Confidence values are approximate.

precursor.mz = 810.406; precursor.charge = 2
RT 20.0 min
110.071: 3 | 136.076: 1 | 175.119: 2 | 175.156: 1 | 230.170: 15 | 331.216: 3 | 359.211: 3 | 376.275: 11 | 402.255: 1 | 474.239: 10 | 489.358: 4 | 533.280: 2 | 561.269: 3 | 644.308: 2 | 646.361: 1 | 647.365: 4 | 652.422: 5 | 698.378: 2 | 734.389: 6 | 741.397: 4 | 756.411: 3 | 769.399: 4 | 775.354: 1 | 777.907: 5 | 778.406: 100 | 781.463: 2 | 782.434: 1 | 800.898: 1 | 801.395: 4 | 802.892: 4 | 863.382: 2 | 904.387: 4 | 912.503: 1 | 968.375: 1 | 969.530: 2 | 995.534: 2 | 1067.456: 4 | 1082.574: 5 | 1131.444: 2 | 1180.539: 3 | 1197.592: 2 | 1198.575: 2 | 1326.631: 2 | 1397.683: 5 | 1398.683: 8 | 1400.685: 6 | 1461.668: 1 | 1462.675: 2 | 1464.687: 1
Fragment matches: immonium Y 136.08; intact tag 230.17; a(1) 331.22; b(1) 359.21; y(1) 376.28; b(2) 474.24; y(2) 489.36; a(3) 533.28; b(3) 561.27; b(4)-CH4SO 644.31; y(3) 652.42; parent-CH4SO++ 778.41; y(4) 781.46; parent-H2O++ 801.40; b(6)-CH4SO 904.39; y(5) 912.50; y(6)-CH4SO 995.53; b(7)-CH4SO 1067.46; y(7)-CH4SO 1082.57; b(7) 1131.44; b(8)-CH4SO 1180.54; y(8)-CH4SO 1197.59
Peptide call: (tmt)-EDSM(ox)MEYLK(tmt) - high
Mods: a TMT 6/10/11-plex tag on the N-terminus, oxidation on M4 and a TMT 6/10/11-plex tag on K9
Elemental formula: C64[13C]8H116N12[15N]2O23S2
Theoretical neutral mass: 1618.7988 Da
Protein: Radixin (RDX, Q9PU45)
Species: Gallus gallus
Residues whose order the peaks leave open: none

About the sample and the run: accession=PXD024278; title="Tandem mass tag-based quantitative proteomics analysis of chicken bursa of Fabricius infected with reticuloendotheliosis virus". Species of origin: Gallus gallus. Sample conditions: strain: specific-pathogen-free chicken; material: bursa of Fabricius; fraction: 5. Peptides were generated by digestion with trypsin. Precursors were fragmented using HCD; instrument: Q Exactive Plus.